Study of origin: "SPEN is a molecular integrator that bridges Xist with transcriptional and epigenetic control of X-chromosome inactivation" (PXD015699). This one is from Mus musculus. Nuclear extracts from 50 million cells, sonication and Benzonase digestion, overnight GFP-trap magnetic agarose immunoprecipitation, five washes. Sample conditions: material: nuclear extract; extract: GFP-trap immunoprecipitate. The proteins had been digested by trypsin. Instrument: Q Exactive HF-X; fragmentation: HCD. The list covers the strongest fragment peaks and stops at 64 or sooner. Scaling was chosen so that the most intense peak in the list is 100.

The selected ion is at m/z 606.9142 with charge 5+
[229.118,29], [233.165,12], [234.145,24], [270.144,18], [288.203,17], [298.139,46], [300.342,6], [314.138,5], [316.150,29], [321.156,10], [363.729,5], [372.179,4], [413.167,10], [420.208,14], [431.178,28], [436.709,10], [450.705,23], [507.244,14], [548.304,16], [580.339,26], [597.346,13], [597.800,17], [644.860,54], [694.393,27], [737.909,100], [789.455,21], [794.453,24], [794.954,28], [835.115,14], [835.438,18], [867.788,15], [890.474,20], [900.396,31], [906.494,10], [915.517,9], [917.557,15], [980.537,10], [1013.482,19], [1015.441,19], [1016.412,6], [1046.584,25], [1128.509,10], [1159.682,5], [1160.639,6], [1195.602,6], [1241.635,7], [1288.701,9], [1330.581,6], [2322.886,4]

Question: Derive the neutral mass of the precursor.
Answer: 3029.535 Da, obtained as 5 × (m/z − 1.00728).

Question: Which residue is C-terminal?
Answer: Lysine, symbol K.

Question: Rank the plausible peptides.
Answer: DSLDPSFTHAMQLLSVEIEKIQKGESK, probability 0.99

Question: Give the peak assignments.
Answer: {"internal LD": 229.12, "y2": 234.15, "b3-H2O": 298.14, "b3": 316.15, "internal EIE": 372.18, "b4-H2O": 413.17, "y4": 420.21, "b4": 431.18, "y5": 548.30, "y10++": 580.34, "y11++": 644.86, "y12++": 694.39, "y13++": 737.91, "y7": 789.46, "y14++": 794.45, "y14++ 13C": 794.95, "y22+++": 835.12, "y17++": 980.54, "y9": 1046.58, "y10": 1159.68, "y11": 1288.70, "b12": 1330.58}

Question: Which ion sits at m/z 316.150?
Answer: The peak at m/z 316.150 comes from b3, that is, the first 3 residues (DSL), charge 1+.